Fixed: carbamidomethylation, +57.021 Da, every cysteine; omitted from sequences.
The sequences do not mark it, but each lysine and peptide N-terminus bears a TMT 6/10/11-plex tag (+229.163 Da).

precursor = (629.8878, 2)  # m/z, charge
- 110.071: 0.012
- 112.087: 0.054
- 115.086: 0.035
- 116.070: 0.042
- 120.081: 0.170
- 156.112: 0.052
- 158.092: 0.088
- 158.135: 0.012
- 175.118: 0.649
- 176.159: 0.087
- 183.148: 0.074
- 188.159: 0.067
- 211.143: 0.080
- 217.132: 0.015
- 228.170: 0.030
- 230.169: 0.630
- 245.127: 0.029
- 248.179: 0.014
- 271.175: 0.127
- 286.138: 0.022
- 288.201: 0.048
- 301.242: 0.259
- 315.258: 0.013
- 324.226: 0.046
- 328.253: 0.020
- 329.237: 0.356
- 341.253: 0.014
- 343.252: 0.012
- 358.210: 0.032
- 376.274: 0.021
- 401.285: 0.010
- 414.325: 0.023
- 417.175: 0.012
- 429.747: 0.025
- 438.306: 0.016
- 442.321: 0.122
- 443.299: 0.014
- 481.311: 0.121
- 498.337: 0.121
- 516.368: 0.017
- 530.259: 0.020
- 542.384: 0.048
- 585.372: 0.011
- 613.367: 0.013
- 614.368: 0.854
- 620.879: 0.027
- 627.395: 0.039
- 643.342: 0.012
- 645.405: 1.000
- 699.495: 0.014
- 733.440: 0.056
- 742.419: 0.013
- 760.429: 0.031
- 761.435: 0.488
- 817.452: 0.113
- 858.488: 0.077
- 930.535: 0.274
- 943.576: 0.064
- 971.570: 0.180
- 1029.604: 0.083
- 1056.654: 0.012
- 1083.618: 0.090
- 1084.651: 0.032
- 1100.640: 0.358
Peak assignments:
y(1)+: 175.118
y(2)+: 288.201
y(3)+: 401.285
y(4)+: 498.337
y(5)+: 645.405
y(6)+: 760.429
y(7)+: 817.452
y(8)+: 930.535
b(1)+: 329.237
b(2)+: 442.321
b(4)+: 614.368
b(5)+: 761.435
b(6)+: 858.488
b(7)+: 971.570
b(8)+: 1084.651
y(1)-NH3+: 158.092
y(2)-NH3+: 271.175
y(4)-NH3+: 481.311
y(6)-H2O+: 742.419
a(1)+: 301.242
a(2)+: 414.325
a(5)+: 733.440
a(7)+: 943.576
a(8)+: 1056.654
prec-H2O++: 620.879
int. PL-CO: 183.148
int. PL: 211.143
int. FP-CO: 217.132
int. FP: 245.127
int. LGD: 286.138
int. PLL: 324.226
int. FPL: 358.210
int. GDFP: 417.175
immonium R-NH3: 112.087
immonium F: 120.081
whole tag: 230.169
Hits:
- VLGDFPLLR, probability 0.99
Molecular formula: C57[13C]4H100N13[15N]O14 | Calculated monoisotopic mass: 1257.7648 Da | Error: -3.0 ppm | Matched intensity: 84% | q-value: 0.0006 | Species: Nematostella vectensis

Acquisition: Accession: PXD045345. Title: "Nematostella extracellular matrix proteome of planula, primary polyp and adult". Sample organism: Nematostella vectensis. Conditions of this sample: material: decellularized mesoglea (extracellular matrix). Enzymatic digestion was performed using trypsin. Data were collected on Q Exactive.